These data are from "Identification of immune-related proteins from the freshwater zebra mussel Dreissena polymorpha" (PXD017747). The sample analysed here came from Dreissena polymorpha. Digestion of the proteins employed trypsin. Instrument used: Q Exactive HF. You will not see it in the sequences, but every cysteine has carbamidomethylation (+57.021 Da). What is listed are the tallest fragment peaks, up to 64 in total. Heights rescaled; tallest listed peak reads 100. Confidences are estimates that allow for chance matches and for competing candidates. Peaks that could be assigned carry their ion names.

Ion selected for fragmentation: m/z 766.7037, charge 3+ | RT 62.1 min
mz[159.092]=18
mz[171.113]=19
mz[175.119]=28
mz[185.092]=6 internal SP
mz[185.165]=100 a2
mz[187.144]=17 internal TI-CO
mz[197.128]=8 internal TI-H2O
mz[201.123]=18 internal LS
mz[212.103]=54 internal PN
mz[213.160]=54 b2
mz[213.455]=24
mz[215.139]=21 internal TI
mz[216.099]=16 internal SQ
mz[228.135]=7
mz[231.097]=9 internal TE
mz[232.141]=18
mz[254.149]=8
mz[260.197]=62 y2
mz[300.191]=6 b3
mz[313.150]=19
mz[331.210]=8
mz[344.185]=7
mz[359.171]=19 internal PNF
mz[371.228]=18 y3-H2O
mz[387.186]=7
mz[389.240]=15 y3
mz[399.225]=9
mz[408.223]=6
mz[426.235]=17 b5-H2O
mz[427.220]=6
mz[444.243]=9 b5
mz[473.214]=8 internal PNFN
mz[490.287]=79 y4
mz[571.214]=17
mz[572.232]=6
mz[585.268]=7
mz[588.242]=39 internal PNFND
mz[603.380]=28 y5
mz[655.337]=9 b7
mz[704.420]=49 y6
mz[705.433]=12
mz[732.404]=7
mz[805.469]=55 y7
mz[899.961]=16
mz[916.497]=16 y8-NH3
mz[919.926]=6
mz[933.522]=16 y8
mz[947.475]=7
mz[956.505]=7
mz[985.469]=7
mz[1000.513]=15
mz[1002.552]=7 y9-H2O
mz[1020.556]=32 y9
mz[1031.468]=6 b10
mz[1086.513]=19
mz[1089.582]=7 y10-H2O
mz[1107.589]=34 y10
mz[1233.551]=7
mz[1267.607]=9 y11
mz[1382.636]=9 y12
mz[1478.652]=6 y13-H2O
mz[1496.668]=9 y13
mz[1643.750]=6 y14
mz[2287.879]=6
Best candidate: VLSGSPNFNDCSSQTTITELK
P(correct): 99%
Modified residues: only the fixed ones; Formula: C96H156N26O37S; Calculated monoisotopic mass: 2297.0845 Da; Error: +2.1 ppm; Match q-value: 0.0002